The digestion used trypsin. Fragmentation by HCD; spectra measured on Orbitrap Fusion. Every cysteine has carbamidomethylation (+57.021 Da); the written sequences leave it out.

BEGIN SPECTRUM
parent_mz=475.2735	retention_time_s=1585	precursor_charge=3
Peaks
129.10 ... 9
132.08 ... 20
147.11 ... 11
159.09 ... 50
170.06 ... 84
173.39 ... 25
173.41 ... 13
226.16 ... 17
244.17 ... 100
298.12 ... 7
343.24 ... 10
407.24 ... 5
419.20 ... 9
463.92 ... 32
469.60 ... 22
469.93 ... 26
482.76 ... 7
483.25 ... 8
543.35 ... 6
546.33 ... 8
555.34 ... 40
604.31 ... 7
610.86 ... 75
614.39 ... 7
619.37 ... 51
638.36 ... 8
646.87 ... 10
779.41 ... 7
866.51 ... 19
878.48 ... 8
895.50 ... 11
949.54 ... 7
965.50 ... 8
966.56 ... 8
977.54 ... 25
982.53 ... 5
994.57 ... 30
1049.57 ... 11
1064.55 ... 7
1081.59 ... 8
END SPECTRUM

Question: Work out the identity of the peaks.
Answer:
y1-H2O: 129.10
y1: 147.11
imm(W): 159.09
y2-H2O: 226.16
y2: 244.17
b2-NH3: 298.12
y3: 343.24
precursor-NH3 3+: 469.60
precursor-NH3 3+ M+1: 469.93
b8-H2O 2+: 482.76
b8-NH3 2+: 483.25
y5: 543.35
y10-H2O 2+: 546.33
y10 2+: 555.34
y11-NH3 2+: 610.86
y6: 614.39
y11 2+: 619.37
b8-NH3: 965.50
b9-NH3: 1064.55
b9: 1081.59

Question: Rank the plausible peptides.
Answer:
1. WQERPLATVVPK [99%]

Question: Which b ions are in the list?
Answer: b9.

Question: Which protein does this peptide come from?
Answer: Long-chain-fatty-acid--CoA ligase (FEAC_00250, A0A0D8FY06), residues 463 to 474.

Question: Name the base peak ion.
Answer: m/z 244.17 is assigned as y2, that is, the last 2 residues (PK), charge 1+.

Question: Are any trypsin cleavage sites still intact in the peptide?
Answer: Missed sites: 0.